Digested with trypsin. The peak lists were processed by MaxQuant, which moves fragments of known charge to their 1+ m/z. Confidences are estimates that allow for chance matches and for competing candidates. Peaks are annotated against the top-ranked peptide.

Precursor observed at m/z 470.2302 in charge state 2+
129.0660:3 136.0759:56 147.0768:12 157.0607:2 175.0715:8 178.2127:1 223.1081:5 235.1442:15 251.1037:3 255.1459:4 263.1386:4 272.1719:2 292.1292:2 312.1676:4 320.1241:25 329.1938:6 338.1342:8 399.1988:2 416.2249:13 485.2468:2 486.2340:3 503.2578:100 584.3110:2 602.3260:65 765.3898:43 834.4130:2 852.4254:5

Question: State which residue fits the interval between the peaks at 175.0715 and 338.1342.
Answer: A gap of 163.0627 fits tyrosine (Y), residue mass 163.0633.

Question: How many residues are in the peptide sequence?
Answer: 9 amino acid residues.

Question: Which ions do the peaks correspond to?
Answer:
m/z 272.1719: y2 +PR
m/z 329.1938: y3 +G
m/z 416.2249: y4 +S
m/z 503.2578: y5 +S
m/z 602.3260: y6 +V
m/z 765.3898: y7 +Y
m/z 852.4254: y8 +S
m/z 175.0715: b2 +SS
m/z 338.1342: b3 +Y
m/z 255.1459: y2-NH3
m/z 312.1676: y3-NH3
m/z 399.1988: y4-NH3
m/z 485.2468: y5-H2O
m/z 486.2340: y5-NH3
m/z 584.3110: y6-H2O
m/z 834.4130: y8-H2O
m/z 157.0607: b2-H2O
m/z 320.1241: b3-H2O
m/z 147.0768: a2
m/z 223.1081: internal SY-CO
m/z 235.1442: internal YV-CO
m/z 251.1037: internal SY
m/z 263.1386: internal YV
m/z 136.0759: Y immonium

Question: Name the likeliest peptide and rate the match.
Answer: SSYVSSGPR 99%

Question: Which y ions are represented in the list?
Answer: y2, y3, y4, y5, y6, y7 and y8.

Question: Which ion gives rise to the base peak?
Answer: m/z 503.2578 is y5: the last 5 residues (SSGPR), charge 1+.